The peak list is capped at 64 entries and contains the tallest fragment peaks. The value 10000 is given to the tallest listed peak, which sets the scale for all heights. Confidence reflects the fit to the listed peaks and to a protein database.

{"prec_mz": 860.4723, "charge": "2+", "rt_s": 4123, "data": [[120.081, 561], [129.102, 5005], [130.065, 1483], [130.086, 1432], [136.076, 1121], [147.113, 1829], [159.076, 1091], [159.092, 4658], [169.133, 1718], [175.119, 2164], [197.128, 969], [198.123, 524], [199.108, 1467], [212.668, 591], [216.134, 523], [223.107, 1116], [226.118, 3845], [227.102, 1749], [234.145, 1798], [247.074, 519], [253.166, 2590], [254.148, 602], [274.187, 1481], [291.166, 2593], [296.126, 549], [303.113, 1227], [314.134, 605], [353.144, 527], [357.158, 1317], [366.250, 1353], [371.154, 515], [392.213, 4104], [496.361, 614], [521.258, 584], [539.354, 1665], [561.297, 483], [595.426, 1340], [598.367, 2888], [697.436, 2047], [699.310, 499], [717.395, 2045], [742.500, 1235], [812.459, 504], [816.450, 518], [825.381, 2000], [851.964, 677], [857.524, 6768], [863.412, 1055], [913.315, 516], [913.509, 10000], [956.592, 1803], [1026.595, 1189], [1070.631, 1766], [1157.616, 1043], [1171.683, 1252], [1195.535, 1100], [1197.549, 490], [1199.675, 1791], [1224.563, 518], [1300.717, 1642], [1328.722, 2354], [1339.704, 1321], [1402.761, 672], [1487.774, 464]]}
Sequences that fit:
1. LRLIVFDVNEETGSK	90%
Modifications: none
Chemical formula: C76H126N20O25
Error: +5.7 ppm
Matched intensity: 43%
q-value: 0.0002
Measured neutral mass: 1718.930 Da
Stretches of unproven order: L1-I4
Peak assignments: imm(F) = 120.081, y1-H2O = 129.102, y1-NH3 = 130.086, y1 = 147.113, y2-H2O = 216.134, y2 = 234.145, b2-NH3 = 253.166, y3 = 291.166, b3-NH3 = 366.250, y4 = 392.213, b4 = 496.361, y5 = 521.258, b5 = 595.426, b6 = 742.500, b7 = 857.524, y8 = 863.412, b8 = 956.592, b9 = 1070.631, a10 = 1171.683, b10 = 1199.675, y11 = 1224.563, a11 = 1300.717, b11 = 1328.722

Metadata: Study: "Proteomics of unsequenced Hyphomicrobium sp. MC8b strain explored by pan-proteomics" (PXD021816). The sample analysed here came from Hyphomicrobium sp. MC8b. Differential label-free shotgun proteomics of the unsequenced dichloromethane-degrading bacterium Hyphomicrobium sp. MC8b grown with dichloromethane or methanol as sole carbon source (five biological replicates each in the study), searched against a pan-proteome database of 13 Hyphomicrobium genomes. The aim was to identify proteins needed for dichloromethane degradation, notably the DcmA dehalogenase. The sample: strain: MC8b; material: cells; medium: mineral minimal medium; time: exponential phase; genome: PRJEB40967. Digest: trypsin. Source instrument: Q Exactive HF.